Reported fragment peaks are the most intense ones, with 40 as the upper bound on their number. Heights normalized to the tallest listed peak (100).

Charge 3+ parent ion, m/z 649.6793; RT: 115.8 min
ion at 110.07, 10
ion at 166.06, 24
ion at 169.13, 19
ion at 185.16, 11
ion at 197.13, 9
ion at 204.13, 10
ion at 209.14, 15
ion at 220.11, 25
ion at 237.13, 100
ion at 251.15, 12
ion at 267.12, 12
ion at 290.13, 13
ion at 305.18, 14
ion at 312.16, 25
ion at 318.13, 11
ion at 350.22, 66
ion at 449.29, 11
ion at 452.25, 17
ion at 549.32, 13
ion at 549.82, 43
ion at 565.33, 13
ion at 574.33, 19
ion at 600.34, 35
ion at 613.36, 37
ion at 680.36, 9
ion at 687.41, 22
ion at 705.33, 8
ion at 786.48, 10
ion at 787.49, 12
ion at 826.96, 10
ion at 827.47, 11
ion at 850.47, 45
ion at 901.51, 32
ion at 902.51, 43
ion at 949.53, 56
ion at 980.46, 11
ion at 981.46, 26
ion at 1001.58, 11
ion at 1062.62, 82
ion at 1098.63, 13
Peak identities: 549.32 is y4 | 613.36 is y11++ | 826.96 is y16++ | 267.12 is a2 | 827.47 is y16++ isotope
Proposed peptide: MYAALGDPK[Propionyl]APGLGAFRR (less likely)

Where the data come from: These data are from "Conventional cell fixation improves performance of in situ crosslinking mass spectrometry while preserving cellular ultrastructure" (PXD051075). The study's record names Escherichia coli and Homo sapiens. Experimental condition: strain: A549; material: cells; treatment: 4% formaldehyde fixation; dose: 1 mM labeling reagent; time: 30 min labeling; medium: Ham's F-12K with 10% FBS. The sample was digested using trypsin. Run on Orbitrap Eclipse, fragmented with HCD.